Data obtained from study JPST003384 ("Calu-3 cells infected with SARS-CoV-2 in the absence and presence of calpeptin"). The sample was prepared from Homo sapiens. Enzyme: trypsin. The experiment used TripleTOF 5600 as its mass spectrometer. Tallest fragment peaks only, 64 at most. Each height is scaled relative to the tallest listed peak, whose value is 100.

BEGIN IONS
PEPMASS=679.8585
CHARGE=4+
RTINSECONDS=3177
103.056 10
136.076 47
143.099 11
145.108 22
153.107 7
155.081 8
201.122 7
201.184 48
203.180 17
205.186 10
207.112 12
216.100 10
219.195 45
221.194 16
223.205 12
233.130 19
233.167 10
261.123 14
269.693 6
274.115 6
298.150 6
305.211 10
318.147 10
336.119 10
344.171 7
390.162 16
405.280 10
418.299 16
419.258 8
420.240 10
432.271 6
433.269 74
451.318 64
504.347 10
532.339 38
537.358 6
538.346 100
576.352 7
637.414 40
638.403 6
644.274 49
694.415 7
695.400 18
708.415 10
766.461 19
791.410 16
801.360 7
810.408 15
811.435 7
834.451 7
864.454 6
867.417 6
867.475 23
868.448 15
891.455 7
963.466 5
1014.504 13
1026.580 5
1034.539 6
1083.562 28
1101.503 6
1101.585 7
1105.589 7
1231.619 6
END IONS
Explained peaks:
y1 +K[+304.2054] 451.318
y2 +S 538.346
y3 +V 637.414
y4 +E 766.461
y6 +PY 1026.580
b1 +[+304.2054]-Q 433.269
b2 +V 532.339
b3 +Y 695.400
b6 +DGF 1014.504
b7-H2O 1083.562
a1 405.280
a2 504.347
int GP 155.081
int PY 261.123
int YDG 336.119
int PYE 390.162
imm Y 136.076
intact tag 305.211
Matches:
1. [+304.2054]-QVYDGFSFIGNTGPYEVSK[+304.2054] - 0.99
Molecular formula: C111[13C]14H186N28[15N]2O37
Precursor error: +1.6 ppm
Share of listed intensity explained: 48%
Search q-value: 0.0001
Taxon: Homo sapiens
Order taken from the database: D4-F6, S7-G13, P14-Y15